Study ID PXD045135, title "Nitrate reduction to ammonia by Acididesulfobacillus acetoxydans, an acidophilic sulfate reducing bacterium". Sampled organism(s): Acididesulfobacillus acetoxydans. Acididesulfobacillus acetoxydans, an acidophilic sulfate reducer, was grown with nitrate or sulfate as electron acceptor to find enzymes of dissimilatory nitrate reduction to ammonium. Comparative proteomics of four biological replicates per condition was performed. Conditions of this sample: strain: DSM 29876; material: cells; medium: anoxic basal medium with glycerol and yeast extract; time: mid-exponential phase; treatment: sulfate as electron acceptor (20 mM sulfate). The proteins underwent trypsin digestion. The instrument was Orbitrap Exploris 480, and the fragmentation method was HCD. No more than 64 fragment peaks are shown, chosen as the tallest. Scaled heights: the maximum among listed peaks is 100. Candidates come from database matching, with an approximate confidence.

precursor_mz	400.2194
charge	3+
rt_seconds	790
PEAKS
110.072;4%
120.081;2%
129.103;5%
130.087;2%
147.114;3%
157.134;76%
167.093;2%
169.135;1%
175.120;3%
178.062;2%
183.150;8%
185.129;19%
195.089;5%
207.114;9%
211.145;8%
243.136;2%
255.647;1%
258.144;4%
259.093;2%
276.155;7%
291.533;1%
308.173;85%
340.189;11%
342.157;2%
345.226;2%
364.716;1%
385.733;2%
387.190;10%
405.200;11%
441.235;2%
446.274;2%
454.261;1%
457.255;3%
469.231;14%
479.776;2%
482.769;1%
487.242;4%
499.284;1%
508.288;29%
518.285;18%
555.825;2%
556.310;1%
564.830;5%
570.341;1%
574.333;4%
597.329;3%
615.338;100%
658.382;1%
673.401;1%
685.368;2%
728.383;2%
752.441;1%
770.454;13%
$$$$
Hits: {"SFGHPVGATGLR": "probable, 90%"}
Theoretical neutral mass: 1197.6255 Da | Error: +9.1 ppm | Bond coverage: 9 of 11 | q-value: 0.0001 | Observed mass: 1197.636 Da
Fragment ions: {"110.072": "immonium H", "120.081": "immonium F", "175.120": "y1", "207.114": "a2", "345.226": "y3", "385.733": "y8++", "446.274": "y4", "454.261": "y9++", "482.769": "y10++", "556.310": "y11++", "574.333": "y6", "673.401": "y7", "752.441": "y8-H2O", "770.454": "y8"}